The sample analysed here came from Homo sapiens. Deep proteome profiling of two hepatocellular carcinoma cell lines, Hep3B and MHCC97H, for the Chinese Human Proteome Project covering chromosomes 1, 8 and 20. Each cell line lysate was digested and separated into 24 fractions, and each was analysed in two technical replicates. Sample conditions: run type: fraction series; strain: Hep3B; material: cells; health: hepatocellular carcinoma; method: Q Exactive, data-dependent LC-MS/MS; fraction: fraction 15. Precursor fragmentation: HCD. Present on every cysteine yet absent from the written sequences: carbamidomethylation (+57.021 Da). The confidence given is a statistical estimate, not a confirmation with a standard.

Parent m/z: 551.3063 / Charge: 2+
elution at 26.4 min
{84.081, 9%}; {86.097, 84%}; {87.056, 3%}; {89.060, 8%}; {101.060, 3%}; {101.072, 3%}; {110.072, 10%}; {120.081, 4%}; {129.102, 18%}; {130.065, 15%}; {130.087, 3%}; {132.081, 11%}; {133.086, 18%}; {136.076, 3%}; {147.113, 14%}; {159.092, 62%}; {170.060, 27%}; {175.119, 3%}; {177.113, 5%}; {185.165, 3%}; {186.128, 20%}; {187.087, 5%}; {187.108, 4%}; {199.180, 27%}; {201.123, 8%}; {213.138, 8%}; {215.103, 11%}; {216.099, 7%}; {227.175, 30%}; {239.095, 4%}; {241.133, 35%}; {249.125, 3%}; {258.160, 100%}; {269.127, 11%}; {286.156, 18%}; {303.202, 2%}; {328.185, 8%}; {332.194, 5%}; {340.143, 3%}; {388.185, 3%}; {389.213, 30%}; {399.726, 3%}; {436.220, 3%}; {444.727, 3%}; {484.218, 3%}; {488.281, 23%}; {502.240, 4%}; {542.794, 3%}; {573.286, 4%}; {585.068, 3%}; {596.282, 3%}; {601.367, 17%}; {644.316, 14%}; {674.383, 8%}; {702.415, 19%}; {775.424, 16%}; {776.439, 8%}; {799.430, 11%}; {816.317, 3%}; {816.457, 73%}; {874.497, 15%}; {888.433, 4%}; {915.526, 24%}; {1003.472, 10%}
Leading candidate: WVNTLVGGQK
How sure: very high
Precursor error: +0.2 ppm
Intensity explained: 58%
Taxon: Homo sapiens
Precursor neutral mass: 1100.598 Da
Peak assignments:
{84.081, 9%} [immonium K-NH3]; {86.097, 84%} [immonium L/I]; {87.056, 3%} [immonium N]; {89.060, 8%} [n/a]; {101.060, 3%} [n/a]; {101.072, 3%} [immonium Q]; {110.072, 10%} [n/a]; {120.081, 4%} [n/a]; {129.102, 18%} [y1-H2O]; {130.065, 15%} [n/a]; {130.087, 3%} [y1-NH3]; {132.081, 11%} [n/a]; {133.086, 18%} [n/a]; {136.076, 3%} [n/a]; {147.113, 14%} [y1]; {159.092, 62%} [immonium W]; {170.060, 27%} [n/a]; {175.119, 3%} [n/a]; {177.113, 5%} [n/a]; {185.165, 3%} [n/a]; {186.128, 20%} [n/a]; {187.087, 5%} [n/a]; {187.108, 4%} [n/a]; {199.180, 27%} [n/a]; {201.123, 8%} [n/a]; {213.138, 8%} [n/a]; {215.103, 11%} [n/a]; {216.099, 7%} [int(NT)]; {227.175, 30%} [n/a]; {239.095, 4%} [n/a]; {241.133, 35%} [n/a]; {249.125, 3%} [n/a]; {258.160, 100%} [a2]; {269.127, 11%} [n/a]; {286.156, 18%} [b2]; {303.202, 2%} [n/a]; {328.185, 8%} [n/a]; {332.194, 5%} [y3]; {340.143, 3%} [n/a]; {388.185, 3%} [n/a]; {389.213, 30%} [y4]; {399.726, 3%} [y8-H2O^2+]; {436.220, 3%} [n/a]; {444.727, 3%} [n/a]; {484.218, 3%} [b4-NH3]; {488.281, 23%} [y5]; {502.240, 4%} [n/a]; {542.794, 3%} [precursor-NH3^2+]; {573.286, 4%} [n/a]; {585.068, 3%} [n/a]; {596.282, 3%} [n/a]; {601.367, 17%} [y6]; {644.316, 14%} [n/a]; {674.383, 8%} [n/a]; {702.415, 19%} [y7]; {775.424, 16%} [n/a]; {776.439, 8%} [n/a]; {799.430, 11%} [y8-NH3]; {816.317, 3%} [n/a]; {816.457, 73%} [y8]; {874.497, 15%} [n/a]; {888.433, 4%} [n/a]; {915.526, 24%} [y9]; {1003.472, 10%} [n/a]